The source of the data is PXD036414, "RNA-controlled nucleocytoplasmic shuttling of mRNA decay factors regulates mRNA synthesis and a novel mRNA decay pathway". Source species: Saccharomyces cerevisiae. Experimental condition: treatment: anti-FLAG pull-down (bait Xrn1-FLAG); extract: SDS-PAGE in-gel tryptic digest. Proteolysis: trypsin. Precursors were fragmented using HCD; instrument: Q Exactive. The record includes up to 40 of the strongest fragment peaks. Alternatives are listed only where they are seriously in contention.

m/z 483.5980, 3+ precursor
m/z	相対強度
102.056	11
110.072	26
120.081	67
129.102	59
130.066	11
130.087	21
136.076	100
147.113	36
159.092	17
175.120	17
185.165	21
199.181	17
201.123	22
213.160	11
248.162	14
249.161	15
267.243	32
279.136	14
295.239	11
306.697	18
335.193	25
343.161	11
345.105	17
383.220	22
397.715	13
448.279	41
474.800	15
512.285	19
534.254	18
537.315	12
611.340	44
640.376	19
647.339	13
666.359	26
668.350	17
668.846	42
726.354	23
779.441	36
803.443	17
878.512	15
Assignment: LDNDLVIESFRK
Est. probability: 0.99
Chemical formula: C64H105N17O21
Monoisotopic mass: 1447.7671 Da
Cleavages seen: 7 of 11
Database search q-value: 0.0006
Protein match: [Pyruvate dehydrogenase [acetyl-transferring]]-phosphatase 1, mitochondrial (PTC5, Q12511)
Location: 250-261
Taxon: Saccharomyces cerevisiae
Ions assigned:
y1 147.113
y4 537.315
y5 666.359
y6 779.441
y7 878.512
y11++ 668.350
b3 343.161
y1-H2O 129.102
y1-NH3 130.087
a2 201.123
internal-DND 345.105
imm E 102.056
imm F 120.081